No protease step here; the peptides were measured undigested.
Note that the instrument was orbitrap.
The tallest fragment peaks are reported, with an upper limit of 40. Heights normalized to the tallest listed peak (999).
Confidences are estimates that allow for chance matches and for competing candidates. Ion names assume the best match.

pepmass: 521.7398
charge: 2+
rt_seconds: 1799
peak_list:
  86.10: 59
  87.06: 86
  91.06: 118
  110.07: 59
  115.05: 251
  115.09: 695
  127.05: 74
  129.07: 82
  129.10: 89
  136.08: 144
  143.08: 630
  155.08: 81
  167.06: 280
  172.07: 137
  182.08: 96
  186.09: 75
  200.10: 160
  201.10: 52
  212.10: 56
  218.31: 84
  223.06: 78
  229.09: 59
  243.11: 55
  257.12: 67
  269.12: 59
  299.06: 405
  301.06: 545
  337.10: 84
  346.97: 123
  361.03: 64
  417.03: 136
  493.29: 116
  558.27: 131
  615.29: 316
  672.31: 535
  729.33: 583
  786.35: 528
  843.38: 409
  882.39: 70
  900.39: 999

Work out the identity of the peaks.
900.39 [y10]; 115.09 [a2]; 143.08 [b2]; 729.33 [y7]; 672.31 [y6]; 786.35 [y8]; 843.38 [y9]; 615.29 [y5]; 115.05 [internal GG]; 200.10 [b3]; 136.08 [immonium Y]; 172.07 [internal GGG]; 558.27 [y4]; 182.08 [y1]; 87.06 [internal GG-CO]; 129.07 [internal AG]; 186.09 [internal AGG]; 257.12 [b4]; 229.09 [internal GGGG]; 243.11 [internal AGGG]

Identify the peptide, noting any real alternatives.
AAGGGGGGGRYY
Confidence: 99%

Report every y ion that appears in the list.
y1, y4, y5, y6, y7, y8, y9 and y10.

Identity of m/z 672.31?
The signal at m/z 672.31 is annotated y6: the last 6 residues (GGGRYY), charge 1+.

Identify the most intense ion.
m/z 900.39 = y10; the last 10 residues (GGGGGGGRYY), charge 1+.

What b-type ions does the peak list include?
b2, b3 and b4.